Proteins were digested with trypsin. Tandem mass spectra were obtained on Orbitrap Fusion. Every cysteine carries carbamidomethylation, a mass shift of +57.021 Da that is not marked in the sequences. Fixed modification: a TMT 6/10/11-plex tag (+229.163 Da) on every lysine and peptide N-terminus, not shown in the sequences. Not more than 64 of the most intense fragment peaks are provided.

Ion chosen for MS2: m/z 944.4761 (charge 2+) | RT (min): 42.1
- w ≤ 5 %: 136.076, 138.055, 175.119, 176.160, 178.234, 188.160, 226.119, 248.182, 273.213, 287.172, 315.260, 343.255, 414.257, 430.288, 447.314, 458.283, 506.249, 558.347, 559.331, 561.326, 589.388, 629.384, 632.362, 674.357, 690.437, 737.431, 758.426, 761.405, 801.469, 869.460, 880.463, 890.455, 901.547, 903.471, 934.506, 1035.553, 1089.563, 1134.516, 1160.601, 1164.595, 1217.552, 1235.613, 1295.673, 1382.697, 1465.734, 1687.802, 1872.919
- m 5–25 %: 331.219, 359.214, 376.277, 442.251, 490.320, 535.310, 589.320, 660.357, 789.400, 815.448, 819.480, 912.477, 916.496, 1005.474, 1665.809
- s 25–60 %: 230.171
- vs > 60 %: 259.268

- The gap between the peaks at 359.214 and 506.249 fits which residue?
  Here the gap is 147.035, a match for methionine (M) with oxidation with its residue mass of 147.035.

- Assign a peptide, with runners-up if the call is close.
  #1 EM(ox)FAETDETVNK [almost certain]

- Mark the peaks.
  230.171 (cleaved tag), 331.219 (a1), 359.214 (b1), 376.277 (y1), 442.251 (b2-64), 490.320 (y2), 506.249 (b2), 589.320 (b3-64), 589.388 (y3), 660.357 (b4-64), 690.437 (y4), 789.400 (b5-64), 801.469 (y5-18), 819.480 (y5), 912.477 (p-64(2+)), 916.496 (y6-18), 934.506 (y6), 1005.474 (b7-64), 1035.553 (y7), 1134.516 (b8-64), 1164.595 (y8), 1382.697 (y10), 1465.734 (y11-64)

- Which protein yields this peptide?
  Triosephosphate isomerase (tpiA, P27876), residues 100 to 111.

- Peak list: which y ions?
  y1, y2, y3, y4, y5, y6, y7, y8 and y10.

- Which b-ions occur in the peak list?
  b1 and b2.

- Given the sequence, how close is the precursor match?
  The calculated m/z is 944.4741, so the error is +2.1 ppm.